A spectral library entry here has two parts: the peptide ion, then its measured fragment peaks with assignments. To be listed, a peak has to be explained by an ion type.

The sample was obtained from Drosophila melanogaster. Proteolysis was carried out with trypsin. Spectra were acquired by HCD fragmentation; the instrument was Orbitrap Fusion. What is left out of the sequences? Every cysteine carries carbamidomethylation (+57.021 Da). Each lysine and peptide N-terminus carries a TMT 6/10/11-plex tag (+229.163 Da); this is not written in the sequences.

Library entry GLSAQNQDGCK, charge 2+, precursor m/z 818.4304
  230.170, 90 intact tag
  243.109, 2 internal QN
  259.196, 7 a_1
  287.191, 30 b_1
  372.280, 26 a_2
  376.275, 24 y_1
  400.275, 30 b_2
  459.313, 9 a_3
  469.297, 4 b_3-H2O
  487.308, 39 b_3
  530.350, 15 a_4
  536.306, 11 y_2
  540.334, 4 b_4-H2O
  558.345, 29 b_4
  593.328, 100 y_3
  658.408, 14 a_5
  686.404, 30 b_5
  708.355, 24 y_4
  772.452, 5 a_6
  800.447, 24 b_6
  809.425, 10 precursor-H2O(2+)
  809.917, 25 precursor-NH3(2+)
  836.413, 14 y_5
  900.510, 6 a_7
  928.505, 12 b_7
  933.429, 6 y_6-NH3
  950.456, 25 y_6
  1026.505, 10 b_8-NH3
  1043.532, 57 b_8
  1060.511, 3 y_7-H2O
  1061.490, 9 y_7-NH3
  1078.518, 11 y_7
  1100.553, 7 b_9
  1149.552, 14 y_8
  1219.555, 4 y_9-NH3
  1232.589, 7 a_10
  1236.583, 21 y_9
  1260.585, 6 b_10
  1349.667, 6 y_10
Match probability: 0.99